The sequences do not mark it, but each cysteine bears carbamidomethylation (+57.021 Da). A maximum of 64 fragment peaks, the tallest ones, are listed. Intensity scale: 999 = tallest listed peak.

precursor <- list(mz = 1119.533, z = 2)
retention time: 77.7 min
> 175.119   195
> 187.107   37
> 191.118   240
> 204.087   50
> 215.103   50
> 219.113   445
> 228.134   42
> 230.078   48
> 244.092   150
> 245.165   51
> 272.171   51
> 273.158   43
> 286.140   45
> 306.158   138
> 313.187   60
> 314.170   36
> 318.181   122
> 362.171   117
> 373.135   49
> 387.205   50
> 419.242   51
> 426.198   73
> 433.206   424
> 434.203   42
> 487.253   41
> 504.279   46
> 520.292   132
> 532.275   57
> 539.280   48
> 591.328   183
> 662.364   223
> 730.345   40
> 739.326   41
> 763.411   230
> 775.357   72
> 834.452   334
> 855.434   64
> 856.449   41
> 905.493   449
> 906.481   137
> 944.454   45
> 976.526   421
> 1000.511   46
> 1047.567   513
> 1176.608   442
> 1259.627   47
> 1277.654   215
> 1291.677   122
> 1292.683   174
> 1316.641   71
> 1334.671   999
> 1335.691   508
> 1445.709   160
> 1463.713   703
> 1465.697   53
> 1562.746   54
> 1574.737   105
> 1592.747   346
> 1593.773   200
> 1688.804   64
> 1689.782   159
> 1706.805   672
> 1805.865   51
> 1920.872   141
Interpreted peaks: 175.119 [y1 +R], 306.158 [y2 +M], 419.242 [y3 +I], 520.292 [y4 +T], 591.328 [y5 +A], 662.364 [y6 +A], 763.411 [y7 +T], 834.452 [y8 +A], 905.493 [y9 +A], 976.526 [y10 +A], 1047.567 [y11 +A], 1176.608 [y12 +E], 1277.654 [y13 +T], 1334.671 [y14 +G], 1463.713 [y15 +E], 1592.747 [y16 +E], 1706.805 [y17 +N], 1805.865 [y18 +V], 1920.872 [y19 +D], 219.113 [b2 +AF], 318.181 [b3 +V], 433.206 [b4 +D], 532.275 [b5 +V], 775.357 [b7 +NE], 1259.627 [y13-18], 1316.641 [y14-18], 1445.709 [y15-18], 1574.737 [y16-18], 1688.804 [y17-18], 1689.782 [y17-17], 191.118 [a2], 504.279 [a5], 187.107 [internal VD-28], 215.103 [internal VD], 244.092 [internal NE], 314.170 [internal VDV], 362.171 [internal FVD], 373.135 [internal NEE]
Possible sequences:
1. AFVDVNEEGTEAAAATAATIMR	90%
Molecular formula: C94H152N26O35S
Matched intensity: 80%
Backbone bonds with an ion: 20 of 21
Source protein: Serpin domain-containing protein (DPMN_055935, A0A9D4HR26)
Neutral mass: 2237.051 Da

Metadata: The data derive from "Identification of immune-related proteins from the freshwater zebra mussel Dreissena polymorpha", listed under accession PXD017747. In terms of species, the sample is from Dreissena polymorpha. Hemolymph centrifuged into hemocytes (Tri-reagent extraction) and plasma (acetone precipitation); short SDS-PAGE migration, single band, trypsin digestion; nanoLC C18 90 min gradient, Q Exactive HF data-dependent Top20, spectral counting. The digestion used trypsin. The data come from Q Exactive HF.